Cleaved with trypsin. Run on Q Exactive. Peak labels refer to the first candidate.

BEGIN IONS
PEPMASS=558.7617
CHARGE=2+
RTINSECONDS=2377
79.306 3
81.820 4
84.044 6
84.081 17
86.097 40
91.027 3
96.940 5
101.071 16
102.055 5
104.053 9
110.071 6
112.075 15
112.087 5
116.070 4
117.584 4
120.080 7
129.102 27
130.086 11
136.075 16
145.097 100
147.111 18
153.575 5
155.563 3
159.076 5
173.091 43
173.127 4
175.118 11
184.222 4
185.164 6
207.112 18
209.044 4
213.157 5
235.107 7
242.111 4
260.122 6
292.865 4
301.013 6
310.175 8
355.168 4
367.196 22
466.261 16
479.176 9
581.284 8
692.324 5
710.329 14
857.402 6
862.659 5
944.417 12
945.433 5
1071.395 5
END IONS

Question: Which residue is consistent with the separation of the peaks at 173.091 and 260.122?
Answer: Taking the difference yields 87.031, in agreement with serine (S), residue mass 87.032.

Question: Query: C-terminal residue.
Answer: Lysine [K].

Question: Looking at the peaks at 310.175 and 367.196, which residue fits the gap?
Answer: Spacing 57.021 -> glycine (G), residue mass 57.021.

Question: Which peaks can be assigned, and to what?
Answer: Imm-E-18 = 84.044 | Imm-K-17 = 84.081 | Imm-E = 102.055 | Imm-F = 120.080 | y1-18 = 129.102 | y1-17 = 130.086 | Imm-Y = 136.075 | a2 = 145.097 | y1 = 147.111 | internal AS = 159.076 | b2 = 173.091 | internal SF-28 = 207.112 | internal SF = 235.107 | b3-18 = 242.111 | b3 = 260.122 | y2 = 310.175 | y3 = 367.196 | y4 = 466.261 | internal SFED = 479.176 | y5 = 581.284 | y6-18 = 692.324 | y6 = 710.329 | y7 = 857.402 | y8 = 944.417

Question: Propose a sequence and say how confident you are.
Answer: TASFEDVGYK
Estimated confidence: 0.99

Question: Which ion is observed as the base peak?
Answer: For m/z 145.097, the assignment is a2: the first 2 residues (TA), charge 1+, minus CO.

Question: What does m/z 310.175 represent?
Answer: m/z 310.175 represents y2, namely the last 2 residues (YK), charge 1+.

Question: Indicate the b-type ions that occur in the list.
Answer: b2 and b3.